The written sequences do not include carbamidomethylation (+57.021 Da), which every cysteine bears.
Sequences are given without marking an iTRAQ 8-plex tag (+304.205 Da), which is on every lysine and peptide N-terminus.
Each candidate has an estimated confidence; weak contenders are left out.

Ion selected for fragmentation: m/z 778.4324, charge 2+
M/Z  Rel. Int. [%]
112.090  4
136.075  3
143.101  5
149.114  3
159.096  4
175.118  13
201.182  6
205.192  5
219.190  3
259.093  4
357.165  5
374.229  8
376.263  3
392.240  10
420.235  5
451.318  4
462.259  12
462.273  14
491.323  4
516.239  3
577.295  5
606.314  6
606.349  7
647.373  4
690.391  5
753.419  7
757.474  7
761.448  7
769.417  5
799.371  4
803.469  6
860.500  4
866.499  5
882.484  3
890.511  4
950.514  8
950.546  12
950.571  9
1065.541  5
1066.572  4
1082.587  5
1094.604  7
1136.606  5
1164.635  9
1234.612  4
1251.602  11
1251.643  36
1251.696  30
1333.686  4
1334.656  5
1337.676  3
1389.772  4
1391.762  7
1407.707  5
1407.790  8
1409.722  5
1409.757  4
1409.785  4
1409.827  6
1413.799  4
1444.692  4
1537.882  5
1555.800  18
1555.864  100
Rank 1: SVDFLLDSSLR
Estimated confidence: 0.99
Formula: C62[13C]7H114N17[15N]O22; Species: Felis catus; Observed mass: 1554.850 Da
Annotation:
y1 175.118
y4 462.273
y5 577.295
y6 690.391
y7 803.469
y8 950.546
y9 1065.541
y10 1164.635
b1 392.240
b2 491.323
b3 606.349
b4 753.419
b5 866.499
b7 1094.604
parent-18(2+) 769.417

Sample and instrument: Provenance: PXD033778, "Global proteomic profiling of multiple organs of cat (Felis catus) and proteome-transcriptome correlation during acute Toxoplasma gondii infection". The sample was obtained from Felis catus. Recorded for this sample: time: 7 days post-infection. The digesting enzyme was trypsin. The instrument used was TripleTOF 5600.